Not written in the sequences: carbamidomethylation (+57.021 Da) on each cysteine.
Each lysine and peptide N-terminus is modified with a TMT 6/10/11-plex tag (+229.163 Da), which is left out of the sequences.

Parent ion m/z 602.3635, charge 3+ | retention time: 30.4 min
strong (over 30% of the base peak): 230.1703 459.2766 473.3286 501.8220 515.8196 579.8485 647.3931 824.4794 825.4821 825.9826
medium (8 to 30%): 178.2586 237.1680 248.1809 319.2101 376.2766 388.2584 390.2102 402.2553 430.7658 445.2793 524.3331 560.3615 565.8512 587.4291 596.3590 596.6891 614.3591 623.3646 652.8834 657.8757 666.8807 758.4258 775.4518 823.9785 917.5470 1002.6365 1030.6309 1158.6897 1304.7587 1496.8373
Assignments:
376.2766,y1
473.3286,y2
237.1680,y2++
560.3615,y3
647.3931,y4
775.4518,y5
587.4291,b1
402.2553,b3++
430.7658,b4++
917.5470,b5
459.2766,b5++
1030.6309,b6
515.8196,b6++
1158.6897,b7
579.8485,b7++
623.3646,b8++
666.8807,b9++
758.4258,y5-NH3
614.3591,b8-H2O++
657.8757,b9-H2O++
1002.6365,a6
596.3590,precursor-H2O+++
596.6891,precursor-NH3+++
230.1703,tag ion
Best hit: KSEGGIQSSPK (99%)
Formula: C70[13C]12H140N17[15N]3O24 | Calculated monoisotopic mass: 1804.0663 Da | Precursor mass error: +1.3 ppm | Cleavages seen: 9 of 10 | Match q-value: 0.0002 | Protein match: NADH dehydrogenase [ubiquinone] flavoprotein 3, mitochondrial (Ndufv3, G3HLE5) | Protein's organism: Cricetulus griseus | Stretches of unproven order: S2-E3

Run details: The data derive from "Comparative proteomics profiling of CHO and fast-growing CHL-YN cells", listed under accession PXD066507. This one is from Cricetulus griseus. The sample: tmt channels: CHO-K1-IgG cells, CHL-YN-IgG cells, lung tissue (triplicates); fraction: 12. enzyme=trypsin. Acquired on Orbitrap Fusion Lumos with HCD.